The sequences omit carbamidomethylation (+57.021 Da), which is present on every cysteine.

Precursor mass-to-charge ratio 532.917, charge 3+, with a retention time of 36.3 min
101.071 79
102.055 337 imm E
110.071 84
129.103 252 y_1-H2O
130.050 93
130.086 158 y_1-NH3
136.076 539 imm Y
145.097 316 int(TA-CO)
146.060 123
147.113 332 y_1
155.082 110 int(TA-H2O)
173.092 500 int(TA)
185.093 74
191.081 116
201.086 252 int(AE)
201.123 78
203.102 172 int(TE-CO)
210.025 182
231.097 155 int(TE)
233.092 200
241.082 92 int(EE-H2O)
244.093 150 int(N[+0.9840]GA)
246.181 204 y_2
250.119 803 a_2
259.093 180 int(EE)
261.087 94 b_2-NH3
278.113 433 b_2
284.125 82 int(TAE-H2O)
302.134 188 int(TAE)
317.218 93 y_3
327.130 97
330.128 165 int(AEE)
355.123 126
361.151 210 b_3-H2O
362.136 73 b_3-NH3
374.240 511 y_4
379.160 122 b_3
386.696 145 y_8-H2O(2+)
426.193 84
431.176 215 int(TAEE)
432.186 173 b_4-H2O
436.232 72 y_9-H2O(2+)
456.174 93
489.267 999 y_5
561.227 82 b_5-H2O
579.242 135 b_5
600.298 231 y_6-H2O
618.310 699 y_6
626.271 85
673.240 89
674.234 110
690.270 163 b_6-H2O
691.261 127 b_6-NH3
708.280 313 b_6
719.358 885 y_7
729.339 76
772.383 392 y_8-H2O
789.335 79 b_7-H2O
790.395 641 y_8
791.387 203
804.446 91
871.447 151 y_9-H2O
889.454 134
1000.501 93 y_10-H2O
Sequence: NYTAEEVATEN[+0.9840]GAVK (secure, 99%)
Mods: deamidation on N11
Intensity explained: 85%
Cleavages seen: 12 of 14
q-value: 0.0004
Neutral mass: 1595.729 Da

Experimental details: The peptides come from proteins digested with trypsin. Mass spectrometer Q Exactive, fragmentation HCD.